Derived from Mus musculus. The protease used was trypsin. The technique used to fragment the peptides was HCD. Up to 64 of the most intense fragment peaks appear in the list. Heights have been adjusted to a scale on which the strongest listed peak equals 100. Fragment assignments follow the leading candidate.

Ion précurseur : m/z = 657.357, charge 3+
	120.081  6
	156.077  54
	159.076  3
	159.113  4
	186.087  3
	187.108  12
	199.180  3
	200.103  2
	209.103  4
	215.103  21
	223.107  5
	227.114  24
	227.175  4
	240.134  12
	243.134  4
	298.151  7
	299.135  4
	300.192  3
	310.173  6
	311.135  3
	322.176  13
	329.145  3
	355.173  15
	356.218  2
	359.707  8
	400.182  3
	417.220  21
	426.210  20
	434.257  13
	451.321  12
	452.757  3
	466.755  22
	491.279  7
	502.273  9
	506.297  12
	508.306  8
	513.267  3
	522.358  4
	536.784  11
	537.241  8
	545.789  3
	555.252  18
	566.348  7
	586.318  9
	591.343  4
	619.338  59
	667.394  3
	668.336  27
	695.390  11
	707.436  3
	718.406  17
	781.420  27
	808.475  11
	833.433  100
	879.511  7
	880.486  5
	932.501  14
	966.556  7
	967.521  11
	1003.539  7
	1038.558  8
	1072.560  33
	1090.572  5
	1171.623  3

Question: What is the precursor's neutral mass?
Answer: Neutral mass: 1969.049 Da; formula: (m/z − 1.00728) × 3.

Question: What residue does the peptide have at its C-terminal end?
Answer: Histidine, written H.

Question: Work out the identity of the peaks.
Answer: 156.077 y1 +H; 227.114 y2 +A; 298.151 y3 +A; 355.173 y4 +G; 426.210 y5 +A; 555.252 y6 +E; 668.336 y7 +L; 781.420 y8 +L; 880.486 y9 +V; 967.521 y10 +S; 1038.558 y11 +A; 434.257 b1 +[+304.2071]-E; 491.279 b2 +G; 619.338 b3 +Q; 718.406 b4 +V; 833.433 b5 +D; 932.501 b6 +V; 1003.539 b7 +A; 1090.572 b8 +S; 209.103 y2-H2O; 537.241 y6-H2O; 1072.560 b8-H2O; 1171.623 b9-H2O; 591.343 a3; 159.076 int AS; 159.113 int SV-CO; 186.087 int GQ; 187.108 int SV; 199.180 int LL-CO; 200.103 int AGA; 215.103 int VD; 227.175 int LL; 243.134 int LE; 300.192 int SVL; 329.145 int EAGA; 356.218 int LLE; 400.182 int GQVD

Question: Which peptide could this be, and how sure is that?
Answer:
#1 [+304.2071]-EGQVDVASVLLEAGAAH | 99%